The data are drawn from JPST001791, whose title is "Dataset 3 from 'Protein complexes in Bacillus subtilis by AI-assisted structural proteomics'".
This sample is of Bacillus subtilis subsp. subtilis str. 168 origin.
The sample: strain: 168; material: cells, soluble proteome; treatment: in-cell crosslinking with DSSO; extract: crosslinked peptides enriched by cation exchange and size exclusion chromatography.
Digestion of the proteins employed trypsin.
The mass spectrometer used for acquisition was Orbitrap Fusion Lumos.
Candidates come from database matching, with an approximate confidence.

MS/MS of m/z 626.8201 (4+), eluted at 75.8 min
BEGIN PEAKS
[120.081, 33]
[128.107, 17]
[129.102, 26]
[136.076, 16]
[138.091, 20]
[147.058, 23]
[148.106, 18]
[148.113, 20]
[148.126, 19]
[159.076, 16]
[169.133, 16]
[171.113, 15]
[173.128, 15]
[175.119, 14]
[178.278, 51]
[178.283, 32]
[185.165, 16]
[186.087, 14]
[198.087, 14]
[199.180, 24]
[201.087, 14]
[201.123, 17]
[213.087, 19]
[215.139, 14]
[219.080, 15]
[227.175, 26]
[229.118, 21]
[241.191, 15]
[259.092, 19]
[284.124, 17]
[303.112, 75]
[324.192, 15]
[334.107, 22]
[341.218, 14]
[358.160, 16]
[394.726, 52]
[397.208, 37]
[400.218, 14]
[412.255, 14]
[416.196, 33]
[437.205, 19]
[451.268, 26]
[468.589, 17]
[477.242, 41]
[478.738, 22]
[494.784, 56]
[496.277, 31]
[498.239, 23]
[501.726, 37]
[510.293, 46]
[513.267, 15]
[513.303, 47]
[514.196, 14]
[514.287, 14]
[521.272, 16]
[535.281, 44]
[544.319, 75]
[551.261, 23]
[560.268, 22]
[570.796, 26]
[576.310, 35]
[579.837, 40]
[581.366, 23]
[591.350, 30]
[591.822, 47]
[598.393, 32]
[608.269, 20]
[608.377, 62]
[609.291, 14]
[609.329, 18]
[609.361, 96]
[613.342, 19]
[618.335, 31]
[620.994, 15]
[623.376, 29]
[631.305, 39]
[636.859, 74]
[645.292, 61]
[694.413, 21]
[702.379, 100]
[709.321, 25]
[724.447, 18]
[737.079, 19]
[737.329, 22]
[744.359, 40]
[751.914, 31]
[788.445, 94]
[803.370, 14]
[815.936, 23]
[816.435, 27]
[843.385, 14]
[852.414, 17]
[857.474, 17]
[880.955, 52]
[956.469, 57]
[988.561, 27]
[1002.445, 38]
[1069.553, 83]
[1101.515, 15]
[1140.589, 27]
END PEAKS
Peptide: M(+15.99)ADPTIVEEVMNAVSIPVM(+15.99)AKAR
Confidence: 99%
Mods: oxidation on M1 and oxidation on M19
Error: +1.1 ppm
Matched intensity: 33%
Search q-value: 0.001
Organism: Bacillus subtilis
Measured neutral mass: 2503.251 Da
Stretches of unproven order: M1-A2, P4-I6, P17-A22
Annotation:
175.119 y1+ +R
788.445 y7+
394.726 y7++
451.268 y8++ +I
988.561 y9+ +S
494.784 y9++
544.319 y10++ +V
579.837 y11++ +A
636.859 y12++ +N
702.379 y13++ +M
468.589 y13+++
751.914 y14++ +V
816.435 y15++ +E
880.955 y16++ +E
219.080 b2+ +M(+15.99)A
334.107 b3+ +D
645.292 b6+ +PTI
744.359 b7+ +V
1002.445 b9+ +EE
1101.515 b10+ +V
724.447 y7-CH4SO+
514.196 b5-H2O+
284.124 internal ADP
358.160 internal VEE
416.196 internal VMNA